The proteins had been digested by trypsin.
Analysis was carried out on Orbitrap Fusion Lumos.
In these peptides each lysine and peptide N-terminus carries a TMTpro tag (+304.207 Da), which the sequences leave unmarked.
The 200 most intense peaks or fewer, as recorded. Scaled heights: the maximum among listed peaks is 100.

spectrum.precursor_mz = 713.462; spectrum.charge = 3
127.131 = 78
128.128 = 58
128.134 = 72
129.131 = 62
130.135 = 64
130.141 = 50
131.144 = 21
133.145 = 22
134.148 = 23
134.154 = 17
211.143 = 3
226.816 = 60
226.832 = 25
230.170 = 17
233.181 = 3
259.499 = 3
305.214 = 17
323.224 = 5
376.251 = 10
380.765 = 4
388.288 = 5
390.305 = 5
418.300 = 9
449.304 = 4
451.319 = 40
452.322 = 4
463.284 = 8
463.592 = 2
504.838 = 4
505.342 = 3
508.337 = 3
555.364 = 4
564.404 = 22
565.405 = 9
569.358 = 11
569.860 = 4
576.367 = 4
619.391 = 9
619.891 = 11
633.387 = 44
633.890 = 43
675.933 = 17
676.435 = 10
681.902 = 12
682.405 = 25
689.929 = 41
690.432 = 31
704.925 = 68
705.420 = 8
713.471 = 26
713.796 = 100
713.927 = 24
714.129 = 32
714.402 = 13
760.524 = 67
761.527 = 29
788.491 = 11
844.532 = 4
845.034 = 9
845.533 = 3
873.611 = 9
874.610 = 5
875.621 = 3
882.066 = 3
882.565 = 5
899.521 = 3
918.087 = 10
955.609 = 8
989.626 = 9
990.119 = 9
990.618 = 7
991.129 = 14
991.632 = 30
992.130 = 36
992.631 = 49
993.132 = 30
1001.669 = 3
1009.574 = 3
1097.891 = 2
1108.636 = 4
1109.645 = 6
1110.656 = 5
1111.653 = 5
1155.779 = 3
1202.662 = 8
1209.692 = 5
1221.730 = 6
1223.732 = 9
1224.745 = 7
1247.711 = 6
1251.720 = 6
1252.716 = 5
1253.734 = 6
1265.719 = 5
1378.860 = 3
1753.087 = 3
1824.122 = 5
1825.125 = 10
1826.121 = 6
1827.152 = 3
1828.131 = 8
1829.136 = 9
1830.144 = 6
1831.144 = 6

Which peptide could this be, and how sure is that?
ASIKEQLPVLK (prob. 99%)

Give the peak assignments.
127.13 reporter
128.13 reporter
128.13 reporter
129.13 reporter
130.14 reporter
130.14 reporter
131.14 reporter
133.15 reporter
134.15 reporter
134.15 reporter
305.21 whole tag
376.25 b1
380.77 y4^2
451.32 y1
452.32 y1 isotope
463.28 b2
504.84 b4^2
505.34 b4^2 isotope
564.40 y2
565.41 y2 isotope
569.36 b5^2
569.86 b5^2 isotope
576.37 b3
633.39 b6^2
633.89 b6^2 isotope
689.93 b7^2
690.43 b7^2 isotope
760.52 y4
761.53 y4 isotope
844.53 b10^2
873.61 y5
874.61 y5 isotope
875.62 y5 2nd isotope
882.07 y10^2
882.57 y10^2 isotope
991.63 b4-NH3
1001.67 y6
1378.86 b7